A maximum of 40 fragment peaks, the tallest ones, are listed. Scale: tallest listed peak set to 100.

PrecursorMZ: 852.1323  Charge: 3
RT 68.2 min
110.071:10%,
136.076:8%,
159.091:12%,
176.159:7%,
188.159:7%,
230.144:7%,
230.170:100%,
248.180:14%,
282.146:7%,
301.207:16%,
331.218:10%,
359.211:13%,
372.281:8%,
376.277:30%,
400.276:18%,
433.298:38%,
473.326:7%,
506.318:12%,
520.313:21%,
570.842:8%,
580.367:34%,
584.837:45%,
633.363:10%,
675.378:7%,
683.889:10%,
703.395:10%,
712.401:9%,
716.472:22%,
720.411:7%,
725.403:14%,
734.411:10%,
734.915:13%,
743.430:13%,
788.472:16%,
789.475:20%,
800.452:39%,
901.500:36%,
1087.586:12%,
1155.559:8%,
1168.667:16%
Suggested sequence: [+229.1629]-EK[+229.1629]PPEEPTTWTGYFGK[+229.1629]
Assignment confidence: almost certain, 99%
Elemental formula: C111[13C]12H183N22[15N]3O33
Calculated mass: 2553.3724 Da
Error: +1.1 ppm
Intensity explained: 73%
Bonds covered: 13 of 15
Neutral mass: 2553.375 Da
Identified fragments: 136.076 imm(Y), 159.091 imm(W), 230.170 tag ion, 331.218 a1, 359.211 b1, 376.277 y1, 433.298 y2, 520.313 b5^2, 580.367 y3, 584.837 b6^2, 633.363 b7^2, 675.378 b8-17^2, 683.889 b8^2, 716.472 b2, 725.403 b9-18^2, 734.411 b9^2, 734.915 b9^2+i, 743.430 y4, 800.452 y5, 901.500 y6, 1087.586 y7, 1168.667 b6

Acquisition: The study covers Homo sapiens and Mus musculus. The sample: method: TMT isobaric labelling, high pH reversed-phase fractionation, nanoLC-MS/MS DDA; fraction: fraction 3. Peptides were generated by digestion with trypsin. Spectra were acquired by HCD fragmentation.